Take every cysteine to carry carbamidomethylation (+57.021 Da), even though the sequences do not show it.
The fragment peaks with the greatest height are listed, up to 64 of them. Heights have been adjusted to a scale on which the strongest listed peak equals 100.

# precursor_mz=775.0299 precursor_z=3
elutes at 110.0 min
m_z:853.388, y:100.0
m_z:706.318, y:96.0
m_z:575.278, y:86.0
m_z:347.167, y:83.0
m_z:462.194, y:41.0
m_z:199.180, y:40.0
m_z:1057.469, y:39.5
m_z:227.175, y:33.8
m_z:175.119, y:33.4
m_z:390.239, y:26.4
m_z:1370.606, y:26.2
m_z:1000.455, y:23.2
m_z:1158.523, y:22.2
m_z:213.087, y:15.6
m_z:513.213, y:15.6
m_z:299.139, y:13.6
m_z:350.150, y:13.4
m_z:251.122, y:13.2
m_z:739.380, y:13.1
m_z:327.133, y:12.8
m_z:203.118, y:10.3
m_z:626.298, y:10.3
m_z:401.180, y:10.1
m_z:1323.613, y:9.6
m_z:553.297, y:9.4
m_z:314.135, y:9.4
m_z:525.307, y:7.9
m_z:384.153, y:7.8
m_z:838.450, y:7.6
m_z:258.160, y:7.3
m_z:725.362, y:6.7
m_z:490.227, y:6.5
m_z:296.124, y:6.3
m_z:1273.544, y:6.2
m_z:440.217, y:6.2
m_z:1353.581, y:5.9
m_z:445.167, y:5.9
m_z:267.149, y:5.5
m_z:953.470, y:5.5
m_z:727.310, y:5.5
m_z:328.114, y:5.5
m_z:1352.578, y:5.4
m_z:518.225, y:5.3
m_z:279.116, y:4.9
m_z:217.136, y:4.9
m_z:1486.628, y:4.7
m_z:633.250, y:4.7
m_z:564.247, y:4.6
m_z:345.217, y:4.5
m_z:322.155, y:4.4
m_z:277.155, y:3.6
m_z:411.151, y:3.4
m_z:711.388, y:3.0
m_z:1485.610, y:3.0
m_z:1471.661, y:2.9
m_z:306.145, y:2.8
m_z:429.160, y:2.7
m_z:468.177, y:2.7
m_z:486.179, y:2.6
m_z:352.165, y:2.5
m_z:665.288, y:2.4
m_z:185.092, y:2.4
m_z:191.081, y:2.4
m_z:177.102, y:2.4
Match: LIYYWVDPDTGFFMLDGDR - firm
Mods: none
Molecular formula: C110H151N23O31S
Error: +0.5 ppm
Organism: Sordaria macrospora
Order not shown by the fragments: G17-D18
Interpreted peaks:
  175.119 y1
  185.092 internal DP-CO
  199.180 a2
  213.087 internal DP
  227.175 b2
  251.122 internal FM-CO
  277.155 internal IY
  279.116 internal FM
  296.124 internal PDT-H2O
  299.139 internal YY-CO
  306.145 internal TGF
  314.135 internal PDT
  322.155 internal YW-CO
  327.133 internal YY
  328.114 internal DPD
  347.167 y3
  350.150 internal YW
  352.165 internal GFF
  390.239 b3
  401.180 internal WVD
  429.160 internal DPDT
  440.217 internal IYY
  445.167 y4-NH3
  462.194 y4
  513.213 internal YYW
  518.225 internal PDTGF
  525.307 a4
  553.297 b4
  564.247 internal YWVD
  575.278 y5
  626.298 internal IYYW
  665.288 internal PDTGFF
  706.318 y6
  711.388 a5
  739.380 b5
  838.450 b6
  853.388 y7
  953.470 b7
  1000.455 y8
  1057.469 y9
  1158.523 y10
  1273.544 y11
  1323.613 b11
  1353.581 y12-NH3
  1370.606 y12

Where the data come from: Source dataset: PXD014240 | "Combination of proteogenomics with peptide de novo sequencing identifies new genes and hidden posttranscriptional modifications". Source organism: Sordaria macrospora. The digesting enzyme was trypsin.